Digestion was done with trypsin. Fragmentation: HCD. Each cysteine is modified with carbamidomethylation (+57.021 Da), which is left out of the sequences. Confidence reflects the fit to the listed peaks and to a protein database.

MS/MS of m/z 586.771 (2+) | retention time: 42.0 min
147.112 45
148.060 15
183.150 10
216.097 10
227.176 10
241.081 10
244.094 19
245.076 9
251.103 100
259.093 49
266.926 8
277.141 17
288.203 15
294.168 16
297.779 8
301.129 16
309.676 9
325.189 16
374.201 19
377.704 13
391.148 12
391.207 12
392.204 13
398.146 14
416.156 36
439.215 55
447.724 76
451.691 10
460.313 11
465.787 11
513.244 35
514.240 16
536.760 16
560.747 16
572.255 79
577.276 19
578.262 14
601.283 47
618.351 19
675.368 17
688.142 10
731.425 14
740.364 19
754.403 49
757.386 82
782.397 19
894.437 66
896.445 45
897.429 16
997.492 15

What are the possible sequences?
DYHRPINEE (confidence 99%)

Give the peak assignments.
148.060: y1+
216.097: int(NE-CO)
244.094: int(NE)
251.103: a2+
259.093: y2-H2O+
294.168: int(HR)
301.129: int(YH)
325.189: int(PIN)
391.148: y3+
398.146: b3-H2O+
416.156: b3+
439.215: y7-NH3++
447.724: y7++
513.244: b8++
572.255: b4+
578.262: p-NH3++
601.283: y5+
740.364: y6-NH3+
754.403: a6+
757.386: y6+
782.397: b6+
894.437: y7+
896.445: b7+

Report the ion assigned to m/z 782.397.
mz=782.397; ion=b6+; description=the first 6 residues (DYHRPI), charge 1+

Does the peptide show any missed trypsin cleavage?
No, none.

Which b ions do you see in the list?
b3, b4, b6, b7 and b8.